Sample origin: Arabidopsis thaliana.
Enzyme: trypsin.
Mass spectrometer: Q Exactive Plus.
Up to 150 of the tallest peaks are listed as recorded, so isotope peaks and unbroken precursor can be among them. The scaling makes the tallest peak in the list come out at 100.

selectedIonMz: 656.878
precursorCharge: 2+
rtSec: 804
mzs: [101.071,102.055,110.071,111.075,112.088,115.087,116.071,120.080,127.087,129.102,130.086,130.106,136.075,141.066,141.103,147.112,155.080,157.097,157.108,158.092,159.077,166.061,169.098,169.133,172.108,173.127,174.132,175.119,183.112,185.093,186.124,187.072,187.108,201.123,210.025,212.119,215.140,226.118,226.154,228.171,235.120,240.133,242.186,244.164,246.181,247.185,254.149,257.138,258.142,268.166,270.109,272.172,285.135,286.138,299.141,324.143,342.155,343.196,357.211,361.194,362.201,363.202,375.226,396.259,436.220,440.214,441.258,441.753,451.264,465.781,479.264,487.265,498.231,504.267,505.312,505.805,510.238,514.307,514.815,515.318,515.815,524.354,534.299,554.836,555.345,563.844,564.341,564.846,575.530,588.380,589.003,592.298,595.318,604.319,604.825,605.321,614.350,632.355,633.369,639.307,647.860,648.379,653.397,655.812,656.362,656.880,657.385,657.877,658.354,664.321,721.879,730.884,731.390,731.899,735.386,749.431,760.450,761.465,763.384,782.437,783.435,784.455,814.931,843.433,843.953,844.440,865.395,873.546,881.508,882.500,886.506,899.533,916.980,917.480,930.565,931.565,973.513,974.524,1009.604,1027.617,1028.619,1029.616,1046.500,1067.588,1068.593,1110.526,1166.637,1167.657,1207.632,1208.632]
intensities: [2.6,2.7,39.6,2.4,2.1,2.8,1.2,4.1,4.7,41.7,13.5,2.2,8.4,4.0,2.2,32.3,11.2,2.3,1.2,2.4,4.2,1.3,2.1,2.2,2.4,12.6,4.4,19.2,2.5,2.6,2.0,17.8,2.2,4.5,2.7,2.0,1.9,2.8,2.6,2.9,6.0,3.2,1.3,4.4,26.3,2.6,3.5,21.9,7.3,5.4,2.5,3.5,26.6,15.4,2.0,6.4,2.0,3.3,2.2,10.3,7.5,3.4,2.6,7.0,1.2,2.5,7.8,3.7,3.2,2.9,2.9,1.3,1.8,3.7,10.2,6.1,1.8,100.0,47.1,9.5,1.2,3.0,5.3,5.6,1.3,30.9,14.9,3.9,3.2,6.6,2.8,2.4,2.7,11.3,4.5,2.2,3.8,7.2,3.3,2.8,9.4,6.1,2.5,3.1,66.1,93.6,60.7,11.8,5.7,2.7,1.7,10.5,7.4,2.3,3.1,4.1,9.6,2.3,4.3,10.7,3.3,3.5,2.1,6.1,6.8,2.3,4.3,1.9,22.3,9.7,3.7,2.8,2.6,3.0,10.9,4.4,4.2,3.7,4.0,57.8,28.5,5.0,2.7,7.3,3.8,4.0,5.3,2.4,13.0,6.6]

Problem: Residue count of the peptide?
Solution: Residue count: 12.

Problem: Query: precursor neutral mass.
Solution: 1311.741 Da; that is (m/z − 1.00728) times 2.

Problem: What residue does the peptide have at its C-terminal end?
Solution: Residue: lysine (K).

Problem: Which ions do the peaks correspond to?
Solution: [(147.112, "y1+"), (246.181, "y2+"), (375.226, "y3+"), (504.267, "y4+"), (632.355, "y5+"), (760.450, "y6+"), (873.546, "y7+"), (930.565, "y8+"), (465.781, "y8++"), (1027.617, "y9+"), (514.307, "y9++"), (563.844, "y10++"), (187.072, "b2+"), (440.214, "b5+"), (1067.588, "b10+"), (534.299, "b10++"), (1166.637, "b11+"), (129.102, "y1-H2O+"), (130.086, "y1-NH3+"), (228.171, "y2-H2O+"), (357.211, "y3-H2O+"), (614.350, "y5-H2O+"), (1009.604, "y9-H2O+"), (505.312, "y9-H2O++"), (505.805, "y9-NH3++"), (554.836, "y10-H2O++"), (159.077, "a2+"), (647.860, "p-H2O++"), (656.880, "p++"), (127.087, "internal-PG-CO"), (155.080, "internal-PG"), (242.186, "internal-LK"), (254.149, "internal-VPG"), (268.166, "internal-PGL"), (396.259, "internal-PGLK"), (524.354, "internal-PGLKK"), (653.397, "internal-PGLKKE"), (102.055, "imm(E)"), (130.106, "y1-H2O+ M+1"), (247.185, "y2+ M+1"), (564.341, "y10++ M+1"), (564.846, "y10++ M+2"), (657.385, "p++ M+1"), (931.565, "y8+ M+1"), (1028.619, "y9+ M+1"), (1029.616, "y9+ M+2"), (1068.593, "b10+ M+1")]

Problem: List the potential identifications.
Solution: ADVPGLKKEEVK, probability 99%

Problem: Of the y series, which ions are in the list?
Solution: y1, y2, y3, y4, y5, y6, y7, y8, y9 and y10.

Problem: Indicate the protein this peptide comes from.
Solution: 17.4 kDa class I heat shock protein (HSP17.4A, P19036), residues 64 to 75; it is shared, with other genes numbering 1.

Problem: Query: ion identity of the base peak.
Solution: m/z 514.307 is due to y9++, that is, the last 9 residues (PGLKKEEVK), charge 2+.

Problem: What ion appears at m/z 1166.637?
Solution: The annotation at m/z 1166.637 is b11+, which stands for the first 11 residues (ADVPGLKKEEV), charge 1+.